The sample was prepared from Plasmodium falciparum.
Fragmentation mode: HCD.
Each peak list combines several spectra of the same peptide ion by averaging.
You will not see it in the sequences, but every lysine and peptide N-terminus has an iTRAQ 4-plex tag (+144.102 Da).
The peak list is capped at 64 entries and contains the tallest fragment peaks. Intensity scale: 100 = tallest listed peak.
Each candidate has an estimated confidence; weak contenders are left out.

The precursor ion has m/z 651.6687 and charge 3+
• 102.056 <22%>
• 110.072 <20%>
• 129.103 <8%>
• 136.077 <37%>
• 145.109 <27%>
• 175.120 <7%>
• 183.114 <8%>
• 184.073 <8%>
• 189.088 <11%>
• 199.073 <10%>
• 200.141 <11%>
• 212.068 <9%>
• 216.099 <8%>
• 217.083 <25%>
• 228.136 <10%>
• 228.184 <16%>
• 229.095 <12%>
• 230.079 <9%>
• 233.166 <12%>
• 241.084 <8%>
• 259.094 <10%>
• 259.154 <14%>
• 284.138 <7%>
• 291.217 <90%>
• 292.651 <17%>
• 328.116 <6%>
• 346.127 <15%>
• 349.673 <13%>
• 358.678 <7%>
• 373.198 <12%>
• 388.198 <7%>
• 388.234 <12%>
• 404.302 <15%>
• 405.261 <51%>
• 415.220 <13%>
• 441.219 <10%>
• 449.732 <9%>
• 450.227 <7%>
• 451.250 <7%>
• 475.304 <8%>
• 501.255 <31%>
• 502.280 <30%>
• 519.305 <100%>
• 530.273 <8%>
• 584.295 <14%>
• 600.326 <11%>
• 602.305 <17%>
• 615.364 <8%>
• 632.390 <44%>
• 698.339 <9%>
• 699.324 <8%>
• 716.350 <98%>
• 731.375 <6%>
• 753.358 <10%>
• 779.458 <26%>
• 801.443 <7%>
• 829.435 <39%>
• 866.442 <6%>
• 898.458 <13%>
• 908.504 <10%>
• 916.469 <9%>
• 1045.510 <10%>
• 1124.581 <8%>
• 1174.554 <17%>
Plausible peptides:
1. NNQTNISEEFINNK - 99%
Mods: only the fixed ones; Chemical formula: C77[13C]6H133N23[15N]2O29; Monoisotopic mass: 1951.9843 Da
Peaks accounted for:
• 102.056 <22%> E immonium
• 110.072 <20%> unknown
• 129.103 <8%> unknown
• 136.077 <37%> unknown
• 145.109 <27%> whole tag
• 175.120 <7%> unknown
• 183.114 <8%> unknown
• 184.073 <8%> unknown
• 189.088 <11%> SE-CO internal
• 199.073 <10%> SE-H2O internal
• 200.141 <11%> NI-CO internal
• 212.068 <9%> unknown
• 216.099 <8%> TN internal
• 217.083 <25%> SE internal
• 228.136 <10%> NI internal
• 228.184 <16%> unknown
• 229.095 <12%> NN internal
• 230.079 <9%> unknown
• 233.166 <12%> unknown
• 241.084 <8%> EE-H2O internal
• 259.094 <10%> EE internal
• 259.154 <14%> b1
• 284.138 <7%> unknown
• 291.217 <90%> y1
• 292.651 <17%> unknown
• 328.116 <6%> SEE-H2O internal
• 346.127 <15%> SEE internal
• 349.673 <13%> unknown
• 358.678 <7%> unknown
• 373.198 <12%> b2
• 388.198 <7%> unknown
• 388.234 <12%> y2-NH3
• 404.302 <15%> unknown
• 405.261 <51%> y2
• 415.220 <13%> unknown
• 441.219 <10%> unknown
• 449.732 <9%> unknown
• 450.227 <7%> unknown
• 451.250 <7%> unknown
• 475.304 <8%> unknown
• 501.255 <31%> b3
• 502.280 <30%> y3-NH3
• 519.305 <100%> y3
• 530.273 <8%> unknown
• 584.295 <14%> b4-H2O
• 600.326 <11%> unknown
• 602.305 <17%> b4
• 615.364 <8%> y4-NH3
• 632.390 <44%> y4
• 698.339 <9%> b5-H2O
• 699.324 <8%> b5-NH3
• 716.350 <98%> b5
• 731.375 <6%> unknown
• 753.358 <10%> unknown
• 779.458 <26%> y5
• 801.443 <7%> a6
• 829.435 <39%> b6
• 866.442 <6%> unknown
• 898.458 <13%> b7-H2O
• 908.504 <10%> y6
• 916.469 <9%> b7
• 1045.510 <10%> b8
• 1124.581 <8%> y8
• 1174.554 <17%> b9